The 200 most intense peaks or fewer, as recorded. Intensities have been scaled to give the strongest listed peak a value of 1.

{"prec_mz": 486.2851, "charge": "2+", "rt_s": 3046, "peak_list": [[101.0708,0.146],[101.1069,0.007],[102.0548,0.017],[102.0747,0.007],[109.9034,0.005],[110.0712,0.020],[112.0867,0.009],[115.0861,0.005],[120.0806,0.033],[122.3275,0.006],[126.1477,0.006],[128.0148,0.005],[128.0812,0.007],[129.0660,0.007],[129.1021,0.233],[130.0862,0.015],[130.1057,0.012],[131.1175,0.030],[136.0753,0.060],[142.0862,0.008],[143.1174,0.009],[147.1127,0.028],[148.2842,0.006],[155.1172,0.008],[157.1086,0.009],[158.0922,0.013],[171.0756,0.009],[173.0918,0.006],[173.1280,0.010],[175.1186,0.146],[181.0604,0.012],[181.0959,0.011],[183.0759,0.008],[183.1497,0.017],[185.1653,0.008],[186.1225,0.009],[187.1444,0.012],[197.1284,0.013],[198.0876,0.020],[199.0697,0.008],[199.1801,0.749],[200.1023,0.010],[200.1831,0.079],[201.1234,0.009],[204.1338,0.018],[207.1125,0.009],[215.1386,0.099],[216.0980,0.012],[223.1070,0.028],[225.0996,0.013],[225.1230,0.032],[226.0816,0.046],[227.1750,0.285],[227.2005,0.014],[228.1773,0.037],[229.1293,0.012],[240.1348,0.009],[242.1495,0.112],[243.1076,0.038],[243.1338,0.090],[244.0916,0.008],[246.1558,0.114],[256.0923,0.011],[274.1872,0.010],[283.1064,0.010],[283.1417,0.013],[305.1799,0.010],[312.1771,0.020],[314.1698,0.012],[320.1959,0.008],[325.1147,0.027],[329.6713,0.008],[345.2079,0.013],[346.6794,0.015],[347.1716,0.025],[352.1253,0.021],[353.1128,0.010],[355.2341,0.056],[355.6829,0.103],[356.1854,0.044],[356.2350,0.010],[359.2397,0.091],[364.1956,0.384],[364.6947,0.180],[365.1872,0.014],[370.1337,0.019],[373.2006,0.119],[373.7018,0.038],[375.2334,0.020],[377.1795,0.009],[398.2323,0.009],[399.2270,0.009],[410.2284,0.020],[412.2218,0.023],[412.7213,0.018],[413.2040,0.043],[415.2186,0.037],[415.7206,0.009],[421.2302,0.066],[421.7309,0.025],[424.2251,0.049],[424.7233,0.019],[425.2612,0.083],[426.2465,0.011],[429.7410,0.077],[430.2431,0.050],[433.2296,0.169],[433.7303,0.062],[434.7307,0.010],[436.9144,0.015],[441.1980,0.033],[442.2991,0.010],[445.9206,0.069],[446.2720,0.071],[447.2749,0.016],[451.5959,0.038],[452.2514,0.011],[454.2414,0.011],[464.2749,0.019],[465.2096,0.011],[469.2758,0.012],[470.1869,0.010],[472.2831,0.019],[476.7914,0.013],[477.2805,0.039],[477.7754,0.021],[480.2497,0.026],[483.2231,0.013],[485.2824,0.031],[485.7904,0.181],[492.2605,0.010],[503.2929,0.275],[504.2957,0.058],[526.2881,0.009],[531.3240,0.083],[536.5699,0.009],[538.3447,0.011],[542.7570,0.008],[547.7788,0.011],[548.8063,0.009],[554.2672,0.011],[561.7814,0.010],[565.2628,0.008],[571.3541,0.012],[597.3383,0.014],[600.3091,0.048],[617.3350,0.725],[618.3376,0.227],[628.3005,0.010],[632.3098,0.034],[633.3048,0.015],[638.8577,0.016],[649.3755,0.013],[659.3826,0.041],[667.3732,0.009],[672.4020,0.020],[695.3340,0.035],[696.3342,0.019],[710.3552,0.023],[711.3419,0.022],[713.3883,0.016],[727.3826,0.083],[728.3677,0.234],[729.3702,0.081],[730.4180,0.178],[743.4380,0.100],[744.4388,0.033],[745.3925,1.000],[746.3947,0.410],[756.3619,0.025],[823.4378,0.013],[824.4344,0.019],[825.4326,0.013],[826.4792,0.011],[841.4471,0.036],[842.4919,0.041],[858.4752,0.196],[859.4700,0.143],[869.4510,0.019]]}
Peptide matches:
1. ILQNGSLAR, secure
Modified residues: none; Chemical formula: C41H74N14O13; Precursor mass error: -0.3 ppm; Share of listed intensity explained: 64%; Observed mass: 970.556 Da
Matched peaks:
mz,ion
175.1186,y1
246.1558,y2
359.2397,y3
446.2720,y4
503.2929,y5
617.3350,y6
745.3925,y7
373.2006,y7²⁺
858.4752,y8
429.7410,y8²⁺
227.1750,b2
355.2341,b3
469.2758,b4
157.1086,y1-H2O
158.0922,y1-NH3
229.1293,y2-NH3
600.3091,y6-NH3
727.3826,y7-H2O
728.3677,y7-NH3
364.1956,y7-H2O²⁺
841.4471,y8-NH3
421.2302,y8-NH3²⁺
452.2514,b4-NH3
199.1801,a2
477.2805,parent-H2O²⁺
477.7754,parent-NH3²⁺
173.1280,internal SL-CO
201.1234,internal SL
242.1495,internal LQ
243.1076,internal QN
101.0708,immonium Q
112.0867,immonium R-NH3
102.0747,immonium Q M+1
200.1831,a2 M+1
228.1773,b2 M+1
356.2350,b3 M+1
364.6947,y7-H2O²⁺ M+1
373.7018,y7²⁺ M+1
421.7309,y8-NH3²⁺ M+1
430.2431,y8²⁺ M+1
447.2749,y4 M+1
504.2957,y5 M+1
618.3376,y6 M+1
729.3702,y7-NH3 M+1
746.3947,y7 M+1

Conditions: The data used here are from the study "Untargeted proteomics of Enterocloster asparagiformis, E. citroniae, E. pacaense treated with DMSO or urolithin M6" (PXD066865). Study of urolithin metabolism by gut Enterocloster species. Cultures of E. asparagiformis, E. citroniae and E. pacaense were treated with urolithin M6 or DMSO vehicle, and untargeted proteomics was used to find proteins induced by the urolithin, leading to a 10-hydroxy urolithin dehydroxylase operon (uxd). The digesting enzyme was trypsin. Measurements were performed with Orbitrap Fusion as the instrument.